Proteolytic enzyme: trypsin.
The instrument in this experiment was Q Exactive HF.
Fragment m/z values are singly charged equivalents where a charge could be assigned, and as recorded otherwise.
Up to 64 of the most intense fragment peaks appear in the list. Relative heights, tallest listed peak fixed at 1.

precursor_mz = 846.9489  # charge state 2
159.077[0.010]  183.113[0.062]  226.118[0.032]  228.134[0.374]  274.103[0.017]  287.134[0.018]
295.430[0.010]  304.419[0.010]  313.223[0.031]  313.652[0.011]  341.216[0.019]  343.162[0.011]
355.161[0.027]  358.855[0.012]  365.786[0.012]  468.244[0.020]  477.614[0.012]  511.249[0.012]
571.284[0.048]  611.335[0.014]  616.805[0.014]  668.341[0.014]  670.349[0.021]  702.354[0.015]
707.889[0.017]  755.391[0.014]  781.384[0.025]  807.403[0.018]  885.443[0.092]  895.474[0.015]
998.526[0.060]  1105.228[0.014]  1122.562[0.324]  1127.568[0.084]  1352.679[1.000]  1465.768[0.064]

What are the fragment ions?
ion	m/z
y5	571.284
y6 +V	670.349
y8 +SQ	885.443
y9 +I	998.526
y10 +E	1127.568
y13 +LPQ	1465.768
b3 +GAV	228.134
b4 +L	341.216
b9	895.474
y7-17	781.384
a4	313.223
int. PQ	226.118
int. PQE	355.161
int. LPQE	468.244

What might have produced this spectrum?
GAVLPQEISQVTEGHK - 0.99

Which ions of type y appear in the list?
y5, y6, y8, y9, y10 and y13.

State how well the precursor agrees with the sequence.
theoretical_mz=846.9494; error=-0.6 ppm.